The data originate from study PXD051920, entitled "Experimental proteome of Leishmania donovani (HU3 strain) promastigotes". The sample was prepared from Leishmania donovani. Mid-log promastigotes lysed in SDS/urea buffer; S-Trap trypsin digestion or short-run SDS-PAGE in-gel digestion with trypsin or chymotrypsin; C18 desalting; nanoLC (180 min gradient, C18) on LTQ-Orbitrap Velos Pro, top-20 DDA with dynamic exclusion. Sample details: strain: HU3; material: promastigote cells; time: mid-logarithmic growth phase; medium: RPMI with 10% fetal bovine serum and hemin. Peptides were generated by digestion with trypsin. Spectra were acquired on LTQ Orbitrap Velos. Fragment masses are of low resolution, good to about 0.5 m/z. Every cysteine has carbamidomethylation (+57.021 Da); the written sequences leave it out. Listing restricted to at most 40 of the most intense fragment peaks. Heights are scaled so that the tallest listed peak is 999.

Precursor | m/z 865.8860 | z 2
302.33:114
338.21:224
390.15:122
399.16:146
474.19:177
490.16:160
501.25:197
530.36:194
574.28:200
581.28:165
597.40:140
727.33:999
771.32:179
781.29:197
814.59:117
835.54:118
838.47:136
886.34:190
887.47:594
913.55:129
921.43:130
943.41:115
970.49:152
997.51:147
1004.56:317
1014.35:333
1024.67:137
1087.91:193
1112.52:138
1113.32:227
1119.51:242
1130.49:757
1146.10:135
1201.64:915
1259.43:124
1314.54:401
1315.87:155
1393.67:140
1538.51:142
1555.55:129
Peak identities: {"y(2)": 338.21, "y(3)": 501.25, "y(5)": 727.33, "y(6)": 887.47, "y(8)": 1130.49, "y(9)": 1201.64, "y(10)": 1314.54, "y(12)++": 781.29, "b(3)": 302.33, "b(5)": 530.36, "b(9)": 1004.56, "b(12)": 1393.67, "y(7)-H2O": 997.51, "y(8)-H2O": 1112.52, "b(4)-H2O": 399.16, "b(13)-H2O": 1538.51}
Assignment: VAMDLADQCPEYYR
Certainty: 0.99
Also possible: none found
PTMs: only the fixed ones
Formula: C74H111N19O25S2
Explained intensity: 59%
Stretches of unproven order: V1-A2, D7-Q8, P10-E11, Y13-R14